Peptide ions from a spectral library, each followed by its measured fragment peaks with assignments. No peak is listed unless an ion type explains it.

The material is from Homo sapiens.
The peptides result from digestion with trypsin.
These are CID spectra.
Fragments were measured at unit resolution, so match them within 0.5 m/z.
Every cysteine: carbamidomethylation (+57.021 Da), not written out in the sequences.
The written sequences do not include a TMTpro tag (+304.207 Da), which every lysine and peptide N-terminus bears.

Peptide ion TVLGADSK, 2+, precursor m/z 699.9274
406.4/20% = b1,451.5/8% = y1,487.3/8% = b2-18,505.5/36% = b2,538.5/100% = y2,618.6/57% = b3,653.5/15% = y3,675.6/16% = b4,691.0/26% = precursor-18^2,724.5/9% = y4,
746.6/16% = b5,781.6/62% = y5,861.6/88% = b6,862.6/6% = b6 13C,894.7/37% = y6,993.8/29% = y7
Confidence: 99%

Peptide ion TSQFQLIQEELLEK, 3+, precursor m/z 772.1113
451.4/60% = y1,452.4/10% = y1 13C,562.2/26% = b7^2,580.5/58% = y2,581.4/13% = y2 13C,625.9/6% = b8^2,675.5/8% = y3-18,690.7/19% = b9^2,693.7/21% = y3,694.6/7% = y3 13C,
755.0/54% = b10^2,806.7/5% = y4,811.9/100% = b11^2,868.1/52% = b12^2,932.8/36% = b13^2,1009.8/6% = b6,1122.9/17% = b7,1123.9/9% = b7 13C,1251.1/6% = b8
Confidence: 99%

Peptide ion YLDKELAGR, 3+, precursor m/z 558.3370
416.3/19% = y4,489.5/100% = y6^2,546.9/17% = y7^2,603.8/6% = y8^2,629.6/35% = b5^2,685.9/20% = b6^2,696.5/31% = b3,697.5/7% = b3 13C,721.6/16% = b7^2,750.3/30% = b8^2
Confidence: 99%

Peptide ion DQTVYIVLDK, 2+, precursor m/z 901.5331
420.4/33% = b1,451.5/100% = y1,548.4/20% = b2,566.5/35% = y2,649.5/25% = b3,679.6/52% = y3,720.6/13% = a4,730.6/18% = b4-18,748.6/49% = b4,778.7/57% = y4,
883.7/19% = a5,891.8/21% = y5,892.9/44% = precursor-18^2,911.7/34% = b5,1024.8/54% = b6,1054.8/74% = y6,1055.7/15% = y6 13C,1123.9/65% = b7,1154.0/15% = y7,1237.0/35% = b8 or y8-18,
1255.0/14% = y8,1352.0/87% = b9,1383.1/32% = y9
Confidence: 99%